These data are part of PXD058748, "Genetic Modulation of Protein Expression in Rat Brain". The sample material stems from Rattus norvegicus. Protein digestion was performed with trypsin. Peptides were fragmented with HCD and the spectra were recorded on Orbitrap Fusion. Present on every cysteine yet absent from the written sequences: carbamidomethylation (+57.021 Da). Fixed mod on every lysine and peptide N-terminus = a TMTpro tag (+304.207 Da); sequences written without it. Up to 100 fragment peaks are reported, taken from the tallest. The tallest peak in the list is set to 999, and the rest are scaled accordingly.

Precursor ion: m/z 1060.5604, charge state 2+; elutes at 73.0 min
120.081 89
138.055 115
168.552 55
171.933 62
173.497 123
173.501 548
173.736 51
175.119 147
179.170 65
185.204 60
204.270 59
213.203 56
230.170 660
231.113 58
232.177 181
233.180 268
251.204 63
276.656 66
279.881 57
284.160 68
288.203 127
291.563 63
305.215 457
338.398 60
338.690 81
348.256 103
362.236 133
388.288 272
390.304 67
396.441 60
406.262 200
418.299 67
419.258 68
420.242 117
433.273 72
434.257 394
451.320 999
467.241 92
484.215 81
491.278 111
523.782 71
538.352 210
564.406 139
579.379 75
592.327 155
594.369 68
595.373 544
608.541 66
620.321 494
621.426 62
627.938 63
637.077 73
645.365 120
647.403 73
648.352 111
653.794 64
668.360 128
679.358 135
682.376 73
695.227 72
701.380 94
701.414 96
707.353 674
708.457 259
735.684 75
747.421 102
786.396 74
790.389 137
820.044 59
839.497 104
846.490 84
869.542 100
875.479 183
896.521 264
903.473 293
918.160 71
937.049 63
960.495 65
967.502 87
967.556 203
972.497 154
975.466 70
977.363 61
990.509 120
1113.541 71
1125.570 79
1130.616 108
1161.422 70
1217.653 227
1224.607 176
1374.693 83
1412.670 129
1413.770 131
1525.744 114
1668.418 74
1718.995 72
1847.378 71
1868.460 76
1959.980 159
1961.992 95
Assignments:
451.320: y1
538.352: y2
595.373: y3
708.457: y4
839.497: y5
896.521: y6
967.556: y7
1130.616: y8
1217.653: y9
1413.770: y11
434.257: b1
491.278: b2
620.321: b3
707.353: b4
903.473: b6
990.509: b7
1224.607: b9
1412.670: b11
1525.744: b12
786.396: b5-18
972.497: b7-18
406.262: a1
592.327: a3
679.358: a4
875.479: a6
284.160: internal SPV
305.215: whole tag
ID: EGESPVSYAGMLGSK
Estimated confidence: 0.99
Modified residues: only the fixed ones; Molecular formula: C80[13C]14H152N18[15N]4O30S; Monoisotopic mass: 2119.1117 Da; Bonds covered: 13 of 14; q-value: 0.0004; From protein: Similar to 5730420B22Rik protein (Predicted) (Txndc16, A6KDZ1); Measured neutral mass: 2119.106 Da; Stretches of unproven order: P5-V6